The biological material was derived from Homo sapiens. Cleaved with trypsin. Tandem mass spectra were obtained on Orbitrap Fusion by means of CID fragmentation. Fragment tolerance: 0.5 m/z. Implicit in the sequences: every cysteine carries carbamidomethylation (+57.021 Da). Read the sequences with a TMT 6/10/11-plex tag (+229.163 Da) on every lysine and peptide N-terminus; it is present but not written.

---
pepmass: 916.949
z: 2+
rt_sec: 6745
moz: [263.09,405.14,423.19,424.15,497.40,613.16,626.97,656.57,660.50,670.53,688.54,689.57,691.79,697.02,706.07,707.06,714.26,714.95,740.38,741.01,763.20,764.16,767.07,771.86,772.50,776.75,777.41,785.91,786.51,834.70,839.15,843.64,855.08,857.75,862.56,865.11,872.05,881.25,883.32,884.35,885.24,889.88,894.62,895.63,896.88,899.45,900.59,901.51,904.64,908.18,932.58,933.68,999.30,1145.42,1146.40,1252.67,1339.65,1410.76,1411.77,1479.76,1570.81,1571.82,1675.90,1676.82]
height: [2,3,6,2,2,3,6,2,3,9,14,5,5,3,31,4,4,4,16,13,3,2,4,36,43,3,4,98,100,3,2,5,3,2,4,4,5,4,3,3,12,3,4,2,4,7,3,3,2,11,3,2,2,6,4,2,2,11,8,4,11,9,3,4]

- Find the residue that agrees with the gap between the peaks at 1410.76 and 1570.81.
  The step is 160.05; cysteine (C) with carbamidomethylation has residue mass 160.03 and matches it.

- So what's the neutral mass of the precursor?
  Neutral mass: 1831.883 Da; formula: (m/z − 1.00728) × 2.

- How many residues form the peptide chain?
  11 residues.

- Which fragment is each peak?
  263.09 y2+ +PF | 423.19 y3+ +C | 1145.42 y9+ | 688.54 b2+ +TK | 932.58 b4+ +PF | 1252.67 b6+ +CC | 1339.65 b7+ +S | 1410.76 b8+ +A | 706.07 b8++ | 1570.81 b9+ +C | 785.91 b9++ | 405.14 y3-H2O+ | 883.32 y7-H2O+ | 670.53 b2-H2O+ | 660.50 a2+ | 904.64 a4+ | 908.18 precursor-H2O++ | 689.57 b2+ isotope | 933.68 b4+ isotope | 1146.40 y9+ isotope | 1411.77 b8+ isotope | 1571.82 b9+ isotope

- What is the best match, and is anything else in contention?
  TKPFCCSACPF
P(correct): 99%

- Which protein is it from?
  Activity-dependent neuroprotector homeobox protein (ADNP, Q9H2P0), residues 71 to 81.